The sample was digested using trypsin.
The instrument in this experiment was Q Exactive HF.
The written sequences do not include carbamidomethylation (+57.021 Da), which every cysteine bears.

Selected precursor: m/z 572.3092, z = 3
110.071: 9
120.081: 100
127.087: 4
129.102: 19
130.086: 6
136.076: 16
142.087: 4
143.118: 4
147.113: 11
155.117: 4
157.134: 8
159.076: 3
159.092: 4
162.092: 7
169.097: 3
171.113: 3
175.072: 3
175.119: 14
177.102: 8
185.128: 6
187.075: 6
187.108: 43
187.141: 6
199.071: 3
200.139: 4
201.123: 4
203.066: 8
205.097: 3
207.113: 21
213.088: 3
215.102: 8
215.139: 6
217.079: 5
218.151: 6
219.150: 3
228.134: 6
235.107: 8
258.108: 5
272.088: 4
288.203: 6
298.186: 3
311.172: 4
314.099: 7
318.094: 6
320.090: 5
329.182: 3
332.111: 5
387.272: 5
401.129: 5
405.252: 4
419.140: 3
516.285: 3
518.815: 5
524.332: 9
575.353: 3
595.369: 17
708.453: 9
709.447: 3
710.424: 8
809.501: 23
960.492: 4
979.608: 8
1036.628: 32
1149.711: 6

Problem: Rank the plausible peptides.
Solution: FSDSEIGGITIAHVIR
How sure: very strong

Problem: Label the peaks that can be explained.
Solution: 120.081 -> Imm-F, 1036.628 -> y10, 809.501 -> y7, 207.113 -> a2, 595.369 -> y5, 175.119 -> y1, 708.453 -> y6, 524.332 -> y4, 110.071 -> Imm-H, 235.107 -> b2, 979.608 -> y9, 203.066 -> internal SD, 157.134 -> internal IA-28, 314.099 -> internal DSE-18, 215.139 -> internal IT, 185.128 -> internal IA, 288.203 -> y2, 1149.711 -> y11, 228.134 -> internal IGG, 518.815 -> y10^2+, 332.111 -> internal DSE, 387.272 -> y3, 405.252 -> y7^2+, 143.118 -> internal IG-28, 575.353 -> y11^2+, 419.140 -> internal SDSE, 329.182 -> internal GGIT, 175.072 -> internal SD-28, 171.113 -> internal IG, 298.186 -> y5^2+

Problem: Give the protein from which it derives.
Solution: Signal transducer and activator of transcription 6 (STAT6, P42226), residues 563 to 578.

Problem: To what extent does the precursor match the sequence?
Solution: The theoretical m/z is 572.3089, which gives an error of +0.5 ppm.

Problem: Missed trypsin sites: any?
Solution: No, none.

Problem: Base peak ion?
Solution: m/z 120.081 corresponds to Imm-F, i.e. the immonium ion of phenylalanine.